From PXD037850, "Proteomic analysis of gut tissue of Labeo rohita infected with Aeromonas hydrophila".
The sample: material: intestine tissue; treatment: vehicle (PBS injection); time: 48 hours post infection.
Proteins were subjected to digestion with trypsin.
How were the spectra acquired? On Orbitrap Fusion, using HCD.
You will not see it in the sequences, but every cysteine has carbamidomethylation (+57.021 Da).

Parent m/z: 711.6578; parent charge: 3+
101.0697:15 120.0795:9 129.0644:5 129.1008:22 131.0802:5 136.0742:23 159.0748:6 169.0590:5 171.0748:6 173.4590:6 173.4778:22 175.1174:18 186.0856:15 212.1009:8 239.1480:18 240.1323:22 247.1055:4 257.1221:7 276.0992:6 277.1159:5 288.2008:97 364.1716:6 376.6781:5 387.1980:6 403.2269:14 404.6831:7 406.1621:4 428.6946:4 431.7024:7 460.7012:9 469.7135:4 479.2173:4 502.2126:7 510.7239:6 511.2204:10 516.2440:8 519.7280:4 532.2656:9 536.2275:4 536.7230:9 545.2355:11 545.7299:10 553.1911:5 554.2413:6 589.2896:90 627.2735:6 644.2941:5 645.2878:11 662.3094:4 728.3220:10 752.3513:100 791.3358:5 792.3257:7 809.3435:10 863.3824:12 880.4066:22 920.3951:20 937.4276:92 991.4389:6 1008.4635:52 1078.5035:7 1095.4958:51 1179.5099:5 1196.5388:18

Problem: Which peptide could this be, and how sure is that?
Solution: QKFEEM(ox)QTSAGQYGEDLR
Probability correct: 99%

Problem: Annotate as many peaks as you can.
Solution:
a1 101.0697
b2-H2O^2 120.0795
int(AG) 129.0644
int(SA-CO) 131.0802
imm(Y) 136.0742
int(SA) 159.0748
y1 175.1174
int(GQ) 186.0856
b2-H2O 239.1480
b2-NH3 240.1323
int(AGQ) 257.1221
int(M(ox)Q) 276.0992
int(FE) 277.1159
y2 288.2008
y6^2 376.6781
b3-NH3 387.1980
y3 403.2269
y7-H2O^2 431.7024
y8-NH3^2 460.7012
b8-H2O^2 510.7239
b8-NH3^2 511.2204
b4-NH3 516.2440
b8^2 519.7280
y4 532.2656
int(FEEM(ox)) 553.1911
b9-H2O^2 554.2413
y5 589.2896
b11^2 627.2735
b5-H2O 644.2941
b5-NH3 645.2878
b5 662.3094
y6 752.3513
b6-H2O 791.3358
b6-NH3 792.3257
b6 809.3435
y7-NH3 863.3824
y7 880.4066
y8-NH3 920.3951
y8 937.4276
y9-NH3 991.4389
y9 1008.4635
y10 1095.4958

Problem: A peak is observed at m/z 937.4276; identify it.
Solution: m/z 937.4276: y8, the last 8 residues (GQYGEDLR), charge 1+.

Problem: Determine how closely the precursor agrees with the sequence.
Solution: Error in ppm: +1.6 (calculated m/z 711.6566).

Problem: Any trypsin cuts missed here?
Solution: Yes: after K2 (1 in all).